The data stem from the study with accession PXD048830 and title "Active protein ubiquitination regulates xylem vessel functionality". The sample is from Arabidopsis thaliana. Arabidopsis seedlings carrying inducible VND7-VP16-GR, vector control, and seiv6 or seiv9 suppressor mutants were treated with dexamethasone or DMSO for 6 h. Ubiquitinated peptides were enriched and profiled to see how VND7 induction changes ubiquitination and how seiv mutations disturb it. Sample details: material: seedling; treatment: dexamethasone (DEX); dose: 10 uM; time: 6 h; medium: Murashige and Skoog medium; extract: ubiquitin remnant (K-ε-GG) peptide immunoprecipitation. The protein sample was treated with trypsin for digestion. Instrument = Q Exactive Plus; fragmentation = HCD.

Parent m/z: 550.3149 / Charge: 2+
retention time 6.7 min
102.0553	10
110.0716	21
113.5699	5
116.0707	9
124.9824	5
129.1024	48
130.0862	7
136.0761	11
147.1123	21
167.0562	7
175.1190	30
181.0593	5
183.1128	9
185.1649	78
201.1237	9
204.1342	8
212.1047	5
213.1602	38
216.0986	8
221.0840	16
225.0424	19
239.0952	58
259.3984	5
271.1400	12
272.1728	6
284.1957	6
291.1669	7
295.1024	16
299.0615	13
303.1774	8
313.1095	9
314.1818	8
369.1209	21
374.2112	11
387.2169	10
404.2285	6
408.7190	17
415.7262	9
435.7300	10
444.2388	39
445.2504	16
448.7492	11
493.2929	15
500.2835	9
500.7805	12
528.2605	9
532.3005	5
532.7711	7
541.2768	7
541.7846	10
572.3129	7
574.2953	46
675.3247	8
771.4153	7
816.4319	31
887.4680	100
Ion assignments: 887.4680: y7+ | 185.1649: a2+ | 574.2953: y5+ | 444.2388: y7++ | 213.1602: b2+ | 816.4319: y6+ | 175.1190: y1+ | 408.7190: y6++ | 445.2504: y4+ | 271.1400: int AAQ | 500.7805: y8++ | 374.2112: y3+ | 102.0553: Imm-E | 435.7300: y7-NH3++ | 303.1774: y2+ | 314.1818: int AK[+114.0429] | 284.1957: b3+
ID: VIAK[+114.0429]EAAQR (confidence 0.99)
Modifications: a diglycine remnant of ubiquitin on K4 | Calculated monoisotopic mass: 1098.6146 Da | Precursor mass error: +0.6 ppm | Share of listed intensity explained: 50% | Bonds covered: 8 of 8 | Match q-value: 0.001 | Observed mass: 1098.615 Da | Order not shown by the fragments: none